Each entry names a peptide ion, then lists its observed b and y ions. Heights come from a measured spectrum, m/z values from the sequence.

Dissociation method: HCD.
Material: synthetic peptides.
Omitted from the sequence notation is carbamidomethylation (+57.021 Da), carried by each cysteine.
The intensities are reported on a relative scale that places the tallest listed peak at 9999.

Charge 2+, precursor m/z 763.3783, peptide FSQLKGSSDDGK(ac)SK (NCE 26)
{147.113, 400} "y1" / {234.145, 1500} "y2"
{363.166, 3501} "b3" / {461.272, 2300} "y4"
{476.250, 2900} "b4" / {525.757, 800} "y10++"
{576.299, 1700} "y5" / {582.299, 700} "y11++"
{604.345, 600} "b5" / {646.328, 1500} "y12++"
{661.367, 200} "b6" / {689.844, 1600} "y13++"
{690.326, 300} "b13++" / {748.399, 400} "b7"
{778.358, 1000} "y7" / {865.390, 1400} "y8"
{922.411, 9999} "y9" / {950.458, 1400} "b9"
{1050.506, 4499} "y10" / {1065.485, 1600} "b10"
{1163.590, 1600} "y11" / {1292.612, 1000} "b12"
{1379.644, 300} "b13"

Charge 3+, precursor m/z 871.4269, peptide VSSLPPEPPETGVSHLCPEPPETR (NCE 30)
{175.119, 241} "y1" / {187.108, 723} "b2"
{274.140, 843} "b3" / {276.167, 1326} "y2"
{387.224, 120} "b4" / {413.209, 241} "y7++"
{502.262, 120} "y4" / {599.315, 3613} "y5"
{618.296, 120} "y10++" / {790.380, 241} "y14++"
{825.410, 3252} "y7" / {903.428, 843} "y16++"
{942.962, 482} "b18++" / {951.954, 8915} "y17++"
{985.441, 1806} "y8" / {1007.483, 361} "b19++"
{1016.476, 361} "y18++" / {1065.002, 1445} "y19++"
{1098.525, 723} "y9" / {1104.536, 120} "b21++"
{1113.528, 9999} "y20++" / {1235.584, 120} "y10"
{1322.616, 120} "y11"

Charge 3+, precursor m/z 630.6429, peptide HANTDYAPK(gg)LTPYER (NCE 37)
{175.119, 3798} "y1" / {209.103, 4399} "b2"
{282.642, 400} "y4++" / {304.162, 700} "y2"
{323.146, 800} "b3" / {424.194, 600} "b4"
{467.225, 900} "y3" / {510.777, 400} "y7++"
{539.221, 7099} "b5" / {559.304, 6201} "y8++"
{564.278, 8100} "y4" / {665.325, 6298} "y5"
{702.284, 4299} "b6" / {773.321, 4599} "b7"
{778.409, 9999} "y6" / {1020.547, 3000} "y7"
{1117.600, 5000} "y8"

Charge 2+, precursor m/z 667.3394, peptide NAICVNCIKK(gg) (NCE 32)
{186.087, 5097} "b2" / {299.171, 3999} "b3"
{389.251, 2500} "y2" / {518.257, 1000} "y7++"
{574.799, 1600} "y8++" / {662.365, 1300} "y4"
{776.408, 3300} "y5" / {875.477, 2900} "y6"
{1035.507, 9999} "y7" / {1148.591, 2099} "y8"

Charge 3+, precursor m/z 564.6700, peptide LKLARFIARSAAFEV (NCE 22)
{118.086, 2800} "y1" / {242.186, 600} "b2"
{247.129, 500} "y2" / {394.197, 100} "y3"
{421.784, 200} "b7++" / {614.388, 200} "b11++"
{649.906, 1100} "b12++" / {669.370, 300} "y12++"
{723.441, 4099} "b13++" / {725.912, 2800} "y13++"
{787.962, 9999} "b14++" / {789.959, 200} "y14++"

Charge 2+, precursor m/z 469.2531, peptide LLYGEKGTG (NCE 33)
{177.087, 200} "y2" / {227.175, 3999} "b2"
{356.169, 600} "y7++" / {362.203, 5400} "y4"
{491.246, 1300} "y5" / {548.267, 5898} "y6"
{711.331, 9999} "y7" / {824.415, 1600} "y8"

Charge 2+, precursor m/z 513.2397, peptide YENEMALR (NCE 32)
{175.119, 1700} "y1" / {288.203, 800} "y2"
{293.113, 2600} "b2" / {359.240, 1700} "y3"
{407.156, 300} "b3" / {490.281, 2600} "y4"
{619.323, 1600} "y5" / {733.366, 9999} "y6"
{862.409, 3701} "y7"

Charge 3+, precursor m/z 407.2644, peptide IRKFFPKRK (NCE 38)
{147.113, 800} "y1" / {264.684, 2500} "y4++"
{270.192, 1400} "b2" / {273.182, 1500} "b4++"
{303.214, 3000} "y2" / {346.716, 500} "b5++"
{395.242, 700} "b6++" / {398.287, 2800} "b3"
{431.309, 3100} "y3" / {528.362, 9999} "y4"
{545.356, 1999} "b4" / {675.430, 1000} "y5"
{692.424, 900} "b5"

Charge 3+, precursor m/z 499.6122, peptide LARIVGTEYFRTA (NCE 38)
{185.128, 600} "b2" / {191.103, 800} "y2"
{227.660, 100} "b4++" / {247.640, 200} "y4++"
{329.171, 400} "y5++" / {341.230, 3798} "b3"
{347.204, 3200} "y3" / {454.314, 1899} "b4"
{494.272, 9999} "y4" / {553.382, 1899} "b5"
{610.404, 3601} "b6" / {656.854, 500} "y11++"
{657.336, 9999} "y5" / {692.373, 1100} "y12++"
{711.451, 1400} "b7" / {786.378, 2500} "y6"
{840.494, 1999} "b8" / {887.426, 300} "y7"
{944.447, 700} "y8"